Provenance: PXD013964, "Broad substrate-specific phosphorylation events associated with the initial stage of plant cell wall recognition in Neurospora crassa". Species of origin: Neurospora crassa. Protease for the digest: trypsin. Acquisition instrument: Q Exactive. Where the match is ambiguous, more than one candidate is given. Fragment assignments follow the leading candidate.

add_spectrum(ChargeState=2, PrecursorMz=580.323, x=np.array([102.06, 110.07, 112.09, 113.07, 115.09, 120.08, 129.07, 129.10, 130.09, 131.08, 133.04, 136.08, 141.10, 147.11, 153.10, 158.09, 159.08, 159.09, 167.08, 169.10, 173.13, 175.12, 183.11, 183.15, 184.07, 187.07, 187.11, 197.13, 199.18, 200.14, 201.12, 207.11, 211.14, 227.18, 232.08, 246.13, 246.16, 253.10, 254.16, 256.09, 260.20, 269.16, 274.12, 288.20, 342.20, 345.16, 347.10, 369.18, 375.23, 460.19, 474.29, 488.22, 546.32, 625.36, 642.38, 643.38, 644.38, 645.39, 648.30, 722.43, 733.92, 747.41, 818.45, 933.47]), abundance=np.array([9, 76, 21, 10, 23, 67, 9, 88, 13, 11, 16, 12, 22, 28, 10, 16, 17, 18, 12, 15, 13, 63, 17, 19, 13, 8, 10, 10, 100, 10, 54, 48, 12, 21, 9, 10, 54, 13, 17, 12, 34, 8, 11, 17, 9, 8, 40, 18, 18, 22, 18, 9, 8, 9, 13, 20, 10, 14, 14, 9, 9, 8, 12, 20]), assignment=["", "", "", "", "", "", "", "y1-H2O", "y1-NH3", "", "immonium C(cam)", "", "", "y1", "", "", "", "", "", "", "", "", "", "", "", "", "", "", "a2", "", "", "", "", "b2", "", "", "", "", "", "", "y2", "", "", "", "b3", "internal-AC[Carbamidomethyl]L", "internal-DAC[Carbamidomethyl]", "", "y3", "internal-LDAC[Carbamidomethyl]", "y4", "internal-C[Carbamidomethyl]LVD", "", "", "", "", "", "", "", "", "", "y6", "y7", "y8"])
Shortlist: {"LLDAC[Carbamidomethyl]LVDLK": 0.99}
Modified residues: carbamidomethylation on C5
Molecular formula: C51H90N12O16S
Share of listed intensity explained: 34%
Backbone bonds with an ion: 7 of 9
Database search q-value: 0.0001
Taxon: Neurospora crassa
Observed mass: 1158.631 Da